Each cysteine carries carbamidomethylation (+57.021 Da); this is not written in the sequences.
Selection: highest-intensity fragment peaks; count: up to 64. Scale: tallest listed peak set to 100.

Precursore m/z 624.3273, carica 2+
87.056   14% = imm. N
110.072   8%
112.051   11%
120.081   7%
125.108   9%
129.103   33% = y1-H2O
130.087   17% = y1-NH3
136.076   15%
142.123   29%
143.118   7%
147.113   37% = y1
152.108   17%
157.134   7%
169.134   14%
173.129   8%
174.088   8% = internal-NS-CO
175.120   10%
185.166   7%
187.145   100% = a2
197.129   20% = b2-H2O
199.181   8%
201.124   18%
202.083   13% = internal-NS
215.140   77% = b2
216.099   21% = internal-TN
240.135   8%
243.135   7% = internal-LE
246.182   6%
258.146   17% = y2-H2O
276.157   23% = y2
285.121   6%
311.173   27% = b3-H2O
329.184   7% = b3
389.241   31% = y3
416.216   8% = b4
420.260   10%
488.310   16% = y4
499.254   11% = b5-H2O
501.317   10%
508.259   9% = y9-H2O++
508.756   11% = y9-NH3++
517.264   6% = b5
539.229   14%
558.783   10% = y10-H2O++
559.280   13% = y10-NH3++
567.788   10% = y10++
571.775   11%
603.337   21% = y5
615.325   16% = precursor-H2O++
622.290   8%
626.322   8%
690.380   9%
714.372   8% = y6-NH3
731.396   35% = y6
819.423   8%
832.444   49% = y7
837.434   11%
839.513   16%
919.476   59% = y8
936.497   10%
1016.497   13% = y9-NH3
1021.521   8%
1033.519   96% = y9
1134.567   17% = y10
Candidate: LTNSTQDVLEK 99%
Elemental formula: C52H90N14O21
Mass error: -0.4 ppm
Intensity explained: 73%
Cleavages seen: 10 of 10

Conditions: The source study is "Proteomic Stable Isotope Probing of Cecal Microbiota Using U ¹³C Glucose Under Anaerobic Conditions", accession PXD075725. Proteolytic enzyme: trypsin. Acquisition: HCD on Orbitrap Fusion Lumos.